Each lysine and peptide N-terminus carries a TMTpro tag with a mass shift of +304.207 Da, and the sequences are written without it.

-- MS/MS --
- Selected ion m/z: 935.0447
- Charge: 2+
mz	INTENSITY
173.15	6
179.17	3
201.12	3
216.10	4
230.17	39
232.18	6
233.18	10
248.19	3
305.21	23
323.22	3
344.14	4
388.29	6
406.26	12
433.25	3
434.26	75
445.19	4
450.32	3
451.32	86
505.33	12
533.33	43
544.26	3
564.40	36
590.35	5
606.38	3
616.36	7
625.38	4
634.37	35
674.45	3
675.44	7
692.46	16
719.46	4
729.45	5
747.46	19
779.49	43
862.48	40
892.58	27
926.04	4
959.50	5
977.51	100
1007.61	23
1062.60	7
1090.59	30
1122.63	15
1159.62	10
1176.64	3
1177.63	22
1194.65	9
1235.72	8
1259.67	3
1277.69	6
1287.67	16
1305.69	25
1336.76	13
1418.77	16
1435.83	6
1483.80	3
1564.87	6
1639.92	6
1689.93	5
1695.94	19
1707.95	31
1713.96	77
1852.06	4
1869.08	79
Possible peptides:
1. EVTLDDISQIK (99%)
Elemental formula: C70[13C]14H143N15[15N]4O27
Error: -0.2 ppm
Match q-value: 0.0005
Source protein: Titin (TTN, Q8WZ42)
Taxon: Homo sapiens
Precursor neutral mass: 1868.075 Da
Order taken from the database: none
Fragment matches:
| m/z | ion |
|---|---|
| 201.12 | int. VT |
| 216.10 | int. SQ |
| 305.21 | whole tag |
| 344.14 | int. LDD |
| 406.26 | a1+ |
| 434.26 | b1+ |
| 445.19 | int. TLDD |
| 451.32 | y1+ |
| 505.33 | a2+ |
| 533.33 | b2+ |
| 564.40 | y2+ |
| 606.38 | a3+ |
| 616.36 | b3-H2O+ |
| 634.37 | b3+ |
| 674.45 | y3-H2O+ |
| 675.44 | y3-NH3+ |
| 692.46 | y3+ |
| 719.46 | a4+ |
| 729.45 | b4-H2O+ |
| 747.46 | b4+ |
| 779.49 | y4+ |
| 862.48 | b5+ |
| 892.58 | y5+ |
| 926.04 | parent-H2O++ |
| 959.50 | b6-H2O+ |
| 977.51 | b6+ |
| 1007.61 | y6+ |
| 1062.60 | a7+ |
| 1090.59 | b7+ |
| 1122.63 | y7+ |
| 1159.62 | b8-H2O+ |
| 1177.63 | b8+ |
| 1235.72 | y8+ |
| 1277.69 | a9+ |
| 1287.67 | b9-H2O+ |
| 1305.69 | b9+ |
| 1336.76 | y9+ |
| 1418.77 | b10+ |
| 1435.83 | y10+ |
| 1869.08 | parent+ |

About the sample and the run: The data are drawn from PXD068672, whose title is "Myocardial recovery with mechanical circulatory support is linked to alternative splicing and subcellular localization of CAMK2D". The sample is from Homo sapiens. Conditions of this sample: material: left ventricular myocardium. The peptides result from digestion with trypsin. Instrument: Q Exactive HF-X. Charge deconvolution was applied to those fragments whose charge was readable.